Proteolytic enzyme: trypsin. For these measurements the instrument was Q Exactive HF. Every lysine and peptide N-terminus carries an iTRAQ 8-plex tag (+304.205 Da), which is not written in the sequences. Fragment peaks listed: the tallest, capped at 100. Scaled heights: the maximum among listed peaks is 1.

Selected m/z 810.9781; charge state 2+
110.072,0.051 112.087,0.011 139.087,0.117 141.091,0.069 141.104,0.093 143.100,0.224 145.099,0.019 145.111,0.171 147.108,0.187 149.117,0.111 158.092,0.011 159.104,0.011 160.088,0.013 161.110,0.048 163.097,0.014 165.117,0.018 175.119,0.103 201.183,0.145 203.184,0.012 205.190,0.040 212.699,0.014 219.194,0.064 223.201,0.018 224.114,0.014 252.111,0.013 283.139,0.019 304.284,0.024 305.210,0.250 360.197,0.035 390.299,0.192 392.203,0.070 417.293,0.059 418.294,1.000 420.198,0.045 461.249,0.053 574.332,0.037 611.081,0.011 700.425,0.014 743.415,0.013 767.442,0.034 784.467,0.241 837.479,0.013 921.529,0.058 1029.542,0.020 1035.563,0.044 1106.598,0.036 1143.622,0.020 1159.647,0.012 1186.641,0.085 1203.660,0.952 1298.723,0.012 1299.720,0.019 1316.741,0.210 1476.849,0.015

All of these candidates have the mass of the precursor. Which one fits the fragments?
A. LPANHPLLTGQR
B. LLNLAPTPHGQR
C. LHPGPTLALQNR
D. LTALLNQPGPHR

Selected: A, LPANHPLLTGQR.

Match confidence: very high, 99%
Annotation:
immonium H	110.07
immonium R-NH3	112.09
y1-NH3	158.09
y1	175.12
int NH-CO	224.11
int NH	252.11
int PAN	283.14
whole tag	305.21
y3	360.20
a1	390.30
b1	418.29
int PANH	420.20
y4	461.25
y5	574.33
b4	700.43
y7-NH3	767.44
y7	784.47
b5	837.48
y8	921.53
y9	1035.56
y10	1106.60
y11-NH3	1186.64
y11	1203.66